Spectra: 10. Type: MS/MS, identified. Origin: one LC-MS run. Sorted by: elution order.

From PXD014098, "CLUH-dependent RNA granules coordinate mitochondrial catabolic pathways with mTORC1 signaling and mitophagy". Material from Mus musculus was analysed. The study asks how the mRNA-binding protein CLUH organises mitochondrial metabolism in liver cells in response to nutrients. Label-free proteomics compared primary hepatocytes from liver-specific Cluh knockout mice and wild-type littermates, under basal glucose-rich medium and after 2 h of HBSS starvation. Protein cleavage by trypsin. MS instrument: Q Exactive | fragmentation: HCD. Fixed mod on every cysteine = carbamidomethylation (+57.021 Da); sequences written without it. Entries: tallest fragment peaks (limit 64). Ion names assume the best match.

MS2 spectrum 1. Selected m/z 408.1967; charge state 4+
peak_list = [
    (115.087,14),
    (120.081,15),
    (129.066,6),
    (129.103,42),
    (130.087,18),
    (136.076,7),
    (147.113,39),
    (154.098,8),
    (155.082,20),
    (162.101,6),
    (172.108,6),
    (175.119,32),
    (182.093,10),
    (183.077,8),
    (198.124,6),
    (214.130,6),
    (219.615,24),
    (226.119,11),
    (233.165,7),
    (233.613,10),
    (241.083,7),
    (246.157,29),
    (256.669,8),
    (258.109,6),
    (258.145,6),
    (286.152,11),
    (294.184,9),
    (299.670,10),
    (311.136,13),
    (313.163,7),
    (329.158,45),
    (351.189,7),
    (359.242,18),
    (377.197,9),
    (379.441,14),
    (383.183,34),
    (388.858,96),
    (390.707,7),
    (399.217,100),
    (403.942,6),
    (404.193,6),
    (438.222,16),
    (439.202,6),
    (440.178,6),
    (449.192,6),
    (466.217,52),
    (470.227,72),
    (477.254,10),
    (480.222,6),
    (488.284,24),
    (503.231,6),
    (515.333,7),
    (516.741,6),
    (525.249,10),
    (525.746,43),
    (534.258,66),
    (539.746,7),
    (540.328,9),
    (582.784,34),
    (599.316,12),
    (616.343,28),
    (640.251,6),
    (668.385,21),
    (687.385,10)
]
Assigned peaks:
  175.119 y1
  313.163 y4(2+)
  377.197 y5(2+)
  470.227 y7(2+)
  534.258 y8(2+)
  582.784 y9(2+)
  388.858 y9(3+)
  379.441 y12(4+)
  329.158 b3
  466.217 b4
  233.613 b4(2+)
  439.202 b8(2+)
  503.231 b9(2+)
  477.254 y3-17
  525.249 y8-18(2+)
  525.746 y8-17(2+)
  449.192 b4-17
  438.222 a4
  403.942 precursor-17(4+)
  198.124 int PQ-28
  214.130 int GR
  226.119 int PQ
  258.109 int EQ
  351.189 int GRH
  136.076 Imm-Y
  404.193 precursor-17(4+) isotope
Shortlist:
- DGRHPQGEQMYRR [99%]

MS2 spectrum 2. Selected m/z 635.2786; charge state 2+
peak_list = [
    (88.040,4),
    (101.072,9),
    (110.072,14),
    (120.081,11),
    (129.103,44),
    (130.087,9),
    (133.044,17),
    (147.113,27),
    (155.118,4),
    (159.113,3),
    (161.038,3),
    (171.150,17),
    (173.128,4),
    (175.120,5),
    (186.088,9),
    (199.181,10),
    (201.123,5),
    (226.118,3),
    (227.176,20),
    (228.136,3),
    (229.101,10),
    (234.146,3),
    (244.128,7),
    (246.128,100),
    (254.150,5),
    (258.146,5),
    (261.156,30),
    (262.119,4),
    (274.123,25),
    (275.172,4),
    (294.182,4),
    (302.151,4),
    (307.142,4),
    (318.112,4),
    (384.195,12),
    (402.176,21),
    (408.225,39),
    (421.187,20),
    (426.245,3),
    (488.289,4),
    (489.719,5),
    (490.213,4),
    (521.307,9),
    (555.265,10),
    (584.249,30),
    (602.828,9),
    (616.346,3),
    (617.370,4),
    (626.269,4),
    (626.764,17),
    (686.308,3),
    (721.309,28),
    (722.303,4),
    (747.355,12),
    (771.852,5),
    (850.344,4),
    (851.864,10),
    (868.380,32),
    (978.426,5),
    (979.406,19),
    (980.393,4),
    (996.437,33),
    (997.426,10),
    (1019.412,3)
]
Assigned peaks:
  147.113 y1
  307.142 y2
  421.187 y4
  584.249 y5
  721.309 y6
  868.380 y7
  996.437 y8
  555.265 y9(2+)
  274.123 b2
  686.308 b5
  129.103 y1-18
  130.087 y1-17
  979.406 y8-17
  490.213 y8-17(2+)
  133.044 a1
  246.128 a2
  626.269 precursor-18(2+)
  626.764 precursor-17(2+)
  101.072 Imm-Q
  110.072 Imm-H
  120.081 Imm-F
Shortlist:
- CIQFHYGGCK [99%]

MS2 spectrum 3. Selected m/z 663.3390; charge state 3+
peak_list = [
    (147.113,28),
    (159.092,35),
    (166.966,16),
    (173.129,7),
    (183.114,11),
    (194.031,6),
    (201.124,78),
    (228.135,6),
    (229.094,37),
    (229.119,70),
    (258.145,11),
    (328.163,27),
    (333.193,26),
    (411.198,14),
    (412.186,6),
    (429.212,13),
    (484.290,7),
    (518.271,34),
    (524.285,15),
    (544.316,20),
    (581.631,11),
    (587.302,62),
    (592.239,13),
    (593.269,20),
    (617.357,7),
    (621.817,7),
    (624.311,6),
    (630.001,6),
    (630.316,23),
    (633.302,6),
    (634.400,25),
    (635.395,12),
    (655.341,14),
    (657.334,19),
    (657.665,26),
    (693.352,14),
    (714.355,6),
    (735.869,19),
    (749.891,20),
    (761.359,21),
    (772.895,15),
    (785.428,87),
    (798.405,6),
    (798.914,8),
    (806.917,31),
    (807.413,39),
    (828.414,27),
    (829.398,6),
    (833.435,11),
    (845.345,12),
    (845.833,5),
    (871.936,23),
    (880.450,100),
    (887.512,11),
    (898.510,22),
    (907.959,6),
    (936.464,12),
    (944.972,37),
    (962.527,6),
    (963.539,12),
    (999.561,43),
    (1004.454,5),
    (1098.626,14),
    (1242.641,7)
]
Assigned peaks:
  147.113 y1
  333.193 y2
  518.271 y4
  633.302 y5
  761.359 y7
  1004.454 y9
  693.352 y12(2+)
  749.891 y13(2+)
  806.917 y14(2+)
  880.450 y15(2+)
  587.302 y15(3+)
  944.972 y16(2+)
  630.316 y16(3+)
  229.119 b2
  887.512 b7
  735.869 b13(2+)
  828.414 b15(2+)
  798.405 y14-17(2+)
  871.936 y15-17(2+)
  936.464 y16-17(2+)
  201.124 a2
  657.334 precursor-18(3+)
  657.665 precursor-17(3+)
  228.135 int NI
  159.092 Imm-W
  807.413 y14(2+) isotope
Shortlist:
- VEFNIRKPNEGADGQWK [99%]

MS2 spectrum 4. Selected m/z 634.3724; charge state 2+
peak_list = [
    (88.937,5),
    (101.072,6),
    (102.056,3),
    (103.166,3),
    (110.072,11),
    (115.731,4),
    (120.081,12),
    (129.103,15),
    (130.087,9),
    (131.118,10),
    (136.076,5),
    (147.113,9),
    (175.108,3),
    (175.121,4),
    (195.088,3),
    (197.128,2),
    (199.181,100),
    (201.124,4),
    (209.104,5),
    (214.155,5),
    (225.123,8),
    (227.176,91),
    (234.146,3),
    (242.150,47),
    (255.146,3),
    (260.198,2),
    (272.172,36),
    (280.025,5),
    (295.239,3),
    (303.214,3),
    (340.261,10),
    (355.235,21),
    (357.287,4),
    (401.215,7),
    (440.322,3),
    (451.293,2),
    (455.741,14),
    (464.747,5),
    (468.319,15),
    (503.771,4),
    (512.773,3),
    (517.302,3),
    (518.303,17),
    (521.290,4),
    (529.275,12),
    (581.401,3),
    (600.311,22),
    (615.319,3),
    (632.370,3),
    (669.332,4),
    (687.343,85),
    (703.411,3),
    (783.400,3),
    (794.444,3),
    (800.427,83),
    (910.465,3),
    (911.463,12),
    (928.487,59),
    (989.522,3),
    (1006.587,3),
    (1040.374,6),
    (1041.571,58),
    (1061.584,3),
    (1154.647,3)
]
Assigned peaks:
  175.121 y1
  272.172 y2
  401.215 y3
  529.275 y4
  600.311 y5
  687.343 y6
  800.427 y7
  928.487 y8
  464.747 y8(2+)
  1041.571 y9
  521.290 y9(2+)
  1154.647 y10
  227.176 b2
  340.261 b3
  468.319 b4
  581.401 b5
  255.146 y2-17
  669.332 y6-18
  783.400 y7-17
  911.463 y8-17
  455.741 y8-18(2+)
  512.773 y9-17(2+)
  451.293 b4-17
  199.181 a2
  440.322 a4
  201.124 int LS
  214.155 int IQ-28
  242.150 int IQ
  355.235 int IIQ
  101.072 Imm-Q
  102.056 Imm-E
Shortlist:
- IIIQLSAQEPR [99%]

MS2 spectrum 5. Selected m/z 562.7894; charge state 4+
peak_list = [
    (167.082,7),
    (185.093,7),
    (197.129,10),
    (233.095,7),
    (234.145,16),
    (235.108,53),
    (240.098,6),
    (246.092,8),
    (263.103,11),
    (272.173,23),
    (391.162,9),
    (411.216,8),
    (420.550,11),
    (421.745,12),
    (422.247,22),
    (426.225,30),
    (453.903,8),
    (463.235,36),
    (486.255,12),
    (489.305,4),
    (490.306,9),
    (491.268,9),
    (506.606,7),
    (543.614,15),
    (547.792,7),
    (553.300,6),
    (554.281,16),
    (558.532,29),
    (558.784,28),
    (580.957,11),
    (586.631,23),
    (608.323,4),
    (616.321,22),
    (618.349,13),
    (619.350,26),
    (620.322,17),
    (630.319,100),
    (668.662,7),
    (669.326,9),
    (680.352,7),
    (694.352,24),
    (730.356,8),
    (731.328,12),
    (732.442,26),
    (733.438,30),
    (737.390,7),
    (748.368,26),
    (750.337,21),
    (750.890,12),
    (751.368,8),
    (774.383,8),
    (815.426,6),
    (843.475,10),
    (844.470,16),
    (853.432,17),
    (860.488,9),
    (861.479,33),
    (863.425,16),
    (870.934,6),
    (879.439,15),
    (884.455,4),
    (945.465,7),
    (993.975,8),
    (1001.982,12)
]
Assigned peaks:
  491.268 y4
  748.368 y6
  630.319 b9(2+)
  420.550 b9(3+)
  694.352 b10(2+)
  463.235 b10(3+)
  750.890 b11(2+)
  543.614 b12(3+)
  879.439 b13(2+)
  586.631 b13(3+)
  1001.982 b15(2+)
  730.356 y6-18
  486.255 y8-18(2+)
  870.934 b13-17(2+)
  558.532 precursor-17(4+)
  558.784 precursor-17(4+) isotope
Shortlist:
- EERLRQYFHQLQEMNVK [90%]

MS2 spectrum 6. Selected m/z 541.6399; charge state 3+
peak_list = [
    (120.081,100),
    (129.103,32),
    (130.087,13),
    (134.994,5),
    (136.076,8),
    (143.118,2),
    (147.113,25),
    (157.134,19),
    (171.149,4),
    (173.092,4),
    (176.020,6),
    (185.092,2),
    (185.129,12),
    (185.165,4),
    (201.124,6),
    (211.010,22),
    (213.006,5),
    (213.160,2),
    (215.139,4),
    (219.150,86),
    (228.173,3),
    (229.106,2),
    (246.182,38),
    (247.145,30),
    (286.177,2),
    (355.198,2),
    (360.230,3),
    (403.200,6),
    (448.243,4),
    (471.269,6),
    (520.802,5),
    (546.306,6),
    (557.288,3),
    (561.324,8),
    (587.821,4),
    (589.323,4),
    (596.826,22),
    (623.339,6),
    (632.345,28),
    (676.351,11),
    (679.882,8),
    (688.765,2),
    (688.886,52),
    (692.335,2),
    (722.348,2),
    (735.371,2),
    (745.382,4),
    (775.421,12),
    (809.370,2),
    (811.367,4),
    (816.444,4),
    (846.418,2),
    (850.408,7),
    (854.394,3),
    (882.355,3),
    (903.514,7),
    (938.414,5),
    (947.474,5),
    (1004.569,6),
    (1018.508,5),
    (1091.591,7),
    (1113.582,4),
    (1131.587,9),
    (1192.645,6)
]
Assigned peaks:
  147.113 y1
  246.182 y2
  448.243 y4
  561.324 y5
  676.351 y6
  775.421 y7
  903.514 y8
  1004.569 y9
  1091.591 y10
  546.306 y10(2+)
  1192.645 y11
  596.826 y11(2+)
  632.345 y12(2+)
  688.886 y13(2+)
  247.145 b2
  360.230 b3
  129.103 y1-18
  130.087 y1-17
  228.173 y2-18
  587.821 y11-18(2+)
  679.882 y13-18(2+)
  623.339 b12-17(2+)
  219.150 a2
  157.134 int IA-28
  173.092 int AT
  185.129 int IA
  185.165 int VI-28
  201.124 int IS
  213.160 int VI
  286.177 int IAT
  120.081 Imm-F
Shortlist:
- FVIATSTKVDISDVK [99%]

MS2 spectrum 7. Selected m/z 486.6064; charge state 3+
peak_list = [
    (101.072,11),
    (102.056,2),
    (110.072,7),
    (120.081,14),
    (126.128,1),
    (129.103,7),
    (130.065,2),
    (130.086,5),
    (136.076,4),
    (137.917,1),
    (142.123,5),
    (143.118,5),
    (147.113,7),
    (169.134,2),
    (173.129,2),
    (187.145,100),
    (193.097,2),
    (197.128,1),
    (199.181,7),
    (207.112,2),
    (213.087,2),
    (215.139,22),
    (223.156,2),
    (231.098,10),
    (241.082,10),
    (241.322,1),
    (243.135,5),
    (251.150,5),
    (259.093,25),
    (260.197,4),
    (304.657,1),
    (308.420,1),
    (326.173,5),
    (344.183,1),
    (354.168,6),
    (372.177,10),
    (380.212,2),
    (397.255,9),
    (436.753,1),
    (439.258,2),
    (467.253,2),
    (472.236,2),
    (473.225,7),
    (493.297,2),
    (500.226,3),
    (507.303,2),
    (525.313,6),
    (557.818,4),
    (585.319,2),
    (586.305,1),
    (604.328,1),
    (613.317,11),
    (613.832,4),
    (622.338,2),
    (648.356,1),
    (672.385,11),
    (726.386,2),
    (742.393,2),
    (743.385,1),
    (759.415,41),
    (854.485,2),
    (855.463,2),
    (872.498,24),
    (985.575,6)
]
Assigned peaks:
  147.113 y1
  260.197 y2
  397.255 y3
  525.313 y4
  672.385 y5
  759.415 y6
  380.212 y6(2+)
  872.498 y7
  436.753 y7(2+)
  985.575 y8
  493.297 y8(2+)
  557.818 y9(2+)
  622.338 y10(2+)
  215.139 b2
  344.183 b3
  473.225 b4
  586.305 b5
  129.103 y1-18
  130.086 y1-17
  507.303 y4-18
  742.393 y6-17
  854.485 y7-18
  855.463 y7-17
  613.832 y10-17(2+)
  197.128 b2-18
  326.173 b3-18
  187.145 a2
  223.156 int HL-28
  231.098 int EE-28
  241.082 int EE-18
  243.135 int IE
  251.150 int HL
  259.093 int EE
  354.168 int IEE-18
  372.177 int IEE
  500.226 int SFQH
  101.072 Imm-Q
  102.056 Imm-E
  110.072 Imm-H
  120.081 Imm-F
Shortlist:
- TIEEIISFQHLK [99%]

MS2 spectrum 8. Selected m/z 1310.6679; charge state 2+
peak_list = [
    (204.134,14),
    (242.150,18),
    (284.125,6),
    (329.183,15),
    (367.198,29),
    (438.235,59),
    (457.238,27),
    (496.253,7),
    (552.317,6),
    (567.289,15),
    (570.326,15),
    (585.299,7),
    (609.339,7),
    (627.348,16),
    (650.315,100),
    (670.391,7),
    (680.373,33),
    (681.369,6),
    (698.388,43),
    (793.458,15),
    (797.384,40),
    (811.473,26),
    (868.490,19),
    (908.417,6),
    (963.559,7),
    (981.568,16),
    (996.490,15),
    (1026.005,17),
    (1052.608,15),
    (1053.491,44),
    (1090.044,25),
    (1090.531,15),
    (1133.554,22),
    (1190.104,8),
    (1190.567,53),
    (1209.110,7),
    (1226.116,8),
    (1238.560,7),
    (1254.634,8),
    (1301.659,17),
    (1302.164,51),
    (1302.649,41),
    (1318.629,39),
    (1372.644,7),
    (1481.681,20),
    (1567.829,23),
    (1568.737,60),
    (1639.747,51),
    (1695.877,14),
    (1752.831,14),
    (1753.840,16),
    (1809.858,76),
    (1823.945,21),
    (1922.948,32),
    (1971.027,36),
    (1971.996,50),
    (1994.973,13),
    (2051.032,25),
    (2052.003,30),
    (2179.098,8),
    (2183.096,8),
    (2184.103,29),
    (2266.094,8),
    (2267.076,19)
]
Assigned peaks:
  204.134 y2
  367.198 y3
  438.235 y4
  650.315 y6
  797.384 y7
  996.490 y9
  1053.491 y10
  1190.567 y11
  1318.629 y13
  1481.681 y14
  1568.737 y15
  1639.747 y16
  1752.831 y17
  1809.858 y18
  1922.948 y19
  2051.032 y21
  1026.005 y21(2+)
  2179.098 y23
  1090.044 y23(2+)
  2266.094 y24
  1133.554 y24(2+)
  1190.104 y25(2+)
  242.150 b3
  570.326 b7
  627.348 b8
  698.388 b9
  811.473 b10
  868.490 b11
  981.568 b12
  1052.608 b13
  1567.829 b18
  1695.877 b20
  1823.945 b21
  1971.027 b22
  2183.096 b24
  1209.110 b26(2+)
  908.417 y8-17
  552.317 b7-18
  609.339 b8-18
  680.373 b9-18
  793.458 b10-18
  963.559 b12-18
  670.391 a9
  1301.659 precursor-18(2+)
  1302.164 precursor-17(2+)
  284.125 int PDA
  329.183 int GALS
  1753.840 y17 isotope
Shortlist:
- LGALSGAGALGLASYGAHGAQFPDAYGK [99%]

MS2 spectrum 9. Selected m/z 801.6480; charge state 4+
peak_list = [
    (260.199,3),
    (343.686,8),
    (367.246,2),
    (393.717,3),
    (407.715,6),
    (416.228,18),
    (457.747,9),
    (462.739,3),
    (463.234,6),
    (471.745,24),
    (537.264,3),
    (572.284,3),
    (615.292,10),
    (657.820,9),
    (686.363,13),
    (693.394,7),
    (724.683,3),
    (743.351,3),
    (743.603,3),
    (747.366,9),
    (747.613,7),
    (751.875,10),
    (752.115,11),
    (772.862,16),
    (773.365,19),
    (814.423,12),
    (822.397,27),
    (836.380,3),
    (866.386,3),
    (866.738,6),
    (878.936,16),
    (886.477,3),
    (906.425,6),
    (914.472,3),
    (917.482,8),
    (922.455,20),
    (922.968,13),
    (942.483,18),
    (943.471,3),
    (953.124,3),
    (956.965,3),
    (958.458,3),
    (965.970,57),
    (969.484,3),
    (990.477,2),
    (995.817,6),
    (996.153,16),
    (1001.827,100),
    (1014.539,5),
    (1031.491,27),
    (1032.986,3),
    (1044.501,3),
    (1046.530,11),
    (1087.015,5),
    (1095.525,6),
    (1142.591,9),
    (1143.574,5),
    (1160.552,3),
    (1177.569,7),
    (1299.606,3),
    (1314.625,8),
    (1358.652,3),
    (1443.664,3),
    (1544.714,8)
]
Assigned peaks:
  260.199 y2
  693.394 y6
  917.482 y8
  1046.530 y9
  1177.569 y10
  1314.625 y11
  657.820 y11(2+)
  1443.664 y12
  1544.714 y13
  772.862 y13(2+)
  822.397 y14(2+)
  878.936 y15(2+)
  922.455 y16(2+)
  965.970 y17(2+)
  1031.491 y18(2+)
  1095.525 y19(2+)
  773.365 y20(3+)
  969.484 y25(3+)
  1001.827 y26(3+)
  886.477 b8
  1014.539 b9
  1142.591 b10
  1160.552 y10-17
  956.965 y17-18(2+)
  1087.015 y19-17(2+)
  367.246 int PLR
  686.363 int PLRGFD
Shortlist:
- SIPLRGFDQQMSSLVTEHMESHGTQFLK [99%]

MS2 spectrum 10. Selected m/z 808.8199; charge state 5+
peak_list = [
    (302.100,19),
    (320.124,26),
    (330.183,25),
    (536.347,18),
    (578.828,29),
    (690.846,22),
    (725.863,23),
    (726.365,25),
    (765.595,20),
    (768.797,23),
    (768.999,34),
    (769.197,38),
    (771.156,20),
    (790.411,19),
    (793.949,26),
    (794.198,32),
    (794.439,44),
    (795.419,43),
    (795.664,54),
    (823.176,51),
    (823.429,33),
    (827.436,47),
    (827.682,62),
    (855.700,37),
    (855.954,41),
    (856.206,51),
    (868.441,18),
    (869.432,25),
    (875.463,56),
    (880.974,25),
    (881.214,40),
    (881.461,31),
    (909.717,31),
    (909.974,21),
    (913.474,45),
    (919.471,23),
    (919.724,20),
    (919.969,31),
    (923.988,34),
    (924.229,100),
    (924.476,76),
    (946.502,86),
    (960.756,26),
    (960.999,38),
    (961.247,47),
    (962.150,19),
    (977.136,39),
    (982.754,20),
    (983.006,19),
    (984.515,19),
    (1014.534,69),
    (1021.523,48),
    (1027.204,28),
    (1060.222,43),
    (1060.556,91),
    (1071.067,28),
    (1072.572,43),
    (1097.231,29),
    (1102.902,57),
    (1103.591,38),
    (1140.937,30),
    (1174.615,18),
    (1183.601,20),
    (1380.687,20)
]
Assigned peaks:
  536.347 y4
  875.463 y7
  946.502 y8
  578.828 y10(2+)
  1014.534 y19(2+)
  1071.067 y20(2+)
  913.474 y26(3+)
  984.515 y28(3+)
  1027.204 y29(3+)
  1060.222 y30(3+)
  1102.902 y31(3+)
  768.797 y36(5+)
  962.150 b28(3+)
  855.954 y15-17(2+)
  330.183 b3-18
  320.124 int FGD
  768.999 y36(5+) isotope
  769.197 y36(5+) 2nd isotope
  1060.556 y30(3+) isotope
Shortlist:
- LSFGDTLQVQNVHGAFNALGGADRLTSNPLASHDYILK [90%]